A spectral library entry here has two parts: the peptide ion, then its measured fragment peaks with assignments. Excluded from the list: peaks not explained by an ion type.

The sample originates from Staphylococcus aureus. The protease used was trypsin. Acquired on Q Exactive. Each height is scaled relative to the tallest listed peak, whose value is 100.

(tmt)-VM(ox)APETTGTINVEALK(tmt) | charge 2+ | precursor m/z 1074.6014
227.102, 4 (internal PE)
230.170, 100 (whole tag)
301.243, 90 (a1)
328.150, 5 (internal PET)
329.238, 54 (b1)
343.161, 4 (internal NVE)
376.275, 70 (y1)
412.275, 40 (b2-CH4SO)
476.274, 35 (b2)
483.313, 55 (b3-CH4SO)
489.360, 33 (y2)
519.316, 21 (a3)
547.311, 25 (b3)
560.397, 52 (y3)
689.439, 32 (y4)
709.409, 12 (b5-CH4SO)
773.406, 8 (b5)
788.507, 13 (y5)
810.455, 7 (b6-CH4SO)
874.454, 5 (b6)
902.550, 25 (y6)
911.503, 6 (b7-CH4SO)
1015.636, 10 (y7)
1042.604, 28 (precursor-CH4SO^2+)
1069.573, 6 (b9-CH4SO)
1115.560, 6 (b9-H2O)
1116.682, 4 (y8)
1133.568, 8 (b9)
1173.705, 16 (y9)
1182.656, 6 (b10-CH4SO)
1246.653, 4 (b10)
1274.749, 11 (y10)
1296.699, 7 (b11-CH4SO)
1360.695, 4 (b11)
1375.803, 8 (y11)
1395.769, 5 (b12-CH4SO)
1524.810, 5 (b13-CH4SO)
1584.881, 6 (y13-NH3)
1601.893, 24 (y13)
1672.930, 5 (y14)
1755.967, 6 (y15-CH4SO)
Chance of being right: 99%

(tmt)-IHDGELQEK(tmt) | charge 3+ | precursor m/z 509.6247
101.072, 9 (immonium Q)
102.055, 8 (immonium E)
110.072, 12 (immonium H)
173.056, 3 (internal DG)
187.071, 3 (internal GE)
230.170, 24 (whole tag)
253.093, 3 (internal HD)
284.088, 1 (internal DGE-H2O)
302.099, 4 (internal DGE)
310.115, 1 (internal HDG)
315.260, 8 (a1)
317.679, 1 (b4-H2O^2+)
343.254, 21 (b1)
376.276, 44 (y1)
439.158, 3 (internal HDGE)
452.318, 20 (a2)
480.313, 39 (b2)
487.308, 12 (y2-H2O)
505.319, 54 (y2)
567.346, 1 (a3)
595.340, 54 (b3)
615.366, 15 (y3-H2O)
616.350, 35 (y3-NH3)
624.367, 1 (a4)
633.377, 35 (y3)
652.362, 64 (b4)
729.435, 2 (y4-NH3)
746.461, 10 (y4)
753.409, 48 (a5)
763.394, 7 (b5-H2O)
781.404, 100 (b5)
866.494, 6 (a6)
876.479, 2 (b6-H2O)
894.489, 15 (b6)
932.527, 1 (y6)
1022.548, 2 (b7)
Chance of being right: 99%

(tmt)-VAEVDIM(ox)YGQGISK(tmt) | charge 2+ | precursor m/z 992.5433
136.076, 3 (immonium Y)
230.170, 100 (whole tag)
301.243, 40 (a1)
329.238, 53 (b1)
372.280, 6 (a2)
376.275, 36 (y1)
400.275, 30 (b2)
463.307, 51 (y2)
501.323, 13 (a3)
529.317, 64 (b3)
576.391, 9 (y3)
600.390, 11 (a4)
628.385, 27 (b4)
633.412, 33 (y4)
715.418, 5 (a5)
743.412, 99 (b5)
761.471, 8 (y5)
818.491, 31 (y6)
828.501, 19 (a6)
856.496, 29 (b6)
960.544, 32 (precursor-CH4SO^2+)
981.555, 19 (y7)
1003.532, 7 (b7)
1064.593, 23 (y8-CH4SO)
1102.596, 6 (b8-CH4SO)
1128.590, 3 (y8)
1159.617, 4 (b9-CH4SO)
1177.674, 17 (y9-CH4SO)
1241.671, 4 (y9)
1287.676, 4 (b10-CH4SO)
1292.702, 9 (y10-CH4SO)
1344.699, 4 (b11-CH4SO)
1391.774, 5 (y11-CH4SO)
1591.850, 6 (y13-CH4SO)
Chance of being right: 99%